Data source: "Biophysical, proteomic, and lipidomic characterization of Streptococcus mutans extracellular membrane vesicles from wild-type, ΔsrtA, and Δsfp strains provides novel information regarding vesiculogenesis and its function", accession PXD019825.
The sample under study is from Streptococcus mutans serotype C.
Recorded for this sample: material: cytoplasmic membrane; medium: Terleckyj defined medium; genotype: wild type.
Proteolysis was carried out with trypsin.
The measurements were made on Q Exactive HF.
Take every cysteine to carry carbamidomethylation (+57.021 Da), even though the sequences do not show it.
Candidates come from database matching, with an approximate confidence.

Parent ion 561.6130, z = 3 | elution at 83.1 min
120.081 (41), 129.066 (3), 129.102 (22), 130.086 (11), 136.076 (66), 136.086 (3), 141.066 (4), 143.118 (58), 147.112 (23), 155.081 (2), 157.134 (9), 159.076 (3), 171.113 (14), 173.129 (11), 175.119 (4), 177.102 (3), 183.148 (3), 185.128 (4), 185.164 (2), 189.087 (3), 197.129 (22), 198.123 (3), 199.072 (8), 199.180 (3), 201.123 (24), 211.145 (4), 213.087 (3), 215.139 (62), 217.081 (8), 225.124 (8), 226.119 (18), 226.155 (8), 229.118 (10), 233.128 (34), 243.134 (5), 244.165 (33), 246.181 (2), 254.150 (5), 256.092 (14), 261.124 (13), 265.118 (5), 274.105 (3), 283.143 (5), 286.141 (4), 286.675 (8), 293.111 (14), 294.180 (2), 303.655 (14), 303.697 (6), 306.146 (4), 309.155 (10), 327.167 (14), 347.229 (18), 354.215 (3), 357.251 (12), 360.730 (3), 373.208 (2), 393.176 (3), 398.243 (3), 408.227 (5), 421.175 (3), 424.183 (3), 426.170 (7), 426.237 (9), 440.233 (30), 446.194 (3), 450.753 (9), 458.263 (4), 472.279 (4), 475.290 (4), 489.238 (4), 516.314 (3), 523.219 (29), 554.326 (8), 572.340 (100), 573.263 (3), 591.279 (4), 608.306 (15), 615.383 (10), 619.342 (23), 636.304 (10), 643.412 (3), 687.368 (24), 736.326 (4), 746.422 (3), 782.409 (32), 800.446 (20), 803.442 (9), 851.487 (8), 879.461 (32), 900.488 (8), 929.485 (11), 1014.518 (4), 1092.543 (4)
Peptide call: GLDTGFYELDPQTVK
Confidence: high, 99%
Close rivals: none found
PTMs: none
Monoisotopic mass: 1681.8199 Da
Backbone bonds with an ion: 11 of 14
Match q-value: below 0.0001
Source protein: U32 family peptidase (IGS65_004265, A0AAX1K5F0)
Organism: Streptococcus mutans
Fragment assignments:
120.08 F immonium
129.10 y1-H2O
130.09 y1-NH3
136.08 Y immonium
143.12 a2
147.11 y1
171.11 b2
246.18 y2
256.09 internal-DTG-H2O
274.11 internal-DTG
286.14 b3
286.68 y5²⁺
306.15 internal-TGF
309.16 internal-PQT-H2O
327.17 internal-PQT
347.23 y3
421.18 internal-DTGF
426.24 internal-PQTV
458.26 y4-NH3
475.29 y4
554.33 y5-H2O
572.34 y5
573.26 b6-H2O
591.28 b6
687.37 y6
736.33 b7-H2O
800.45 y7
929.49 y8
1092.54 y9
Likely co-fragmented peptide: ELPYFDLPK (2+), giving b2 243.13, y2 244.17, y3 357.25, y4 472.28, y5 619.34, y6 782.41, y7 879.46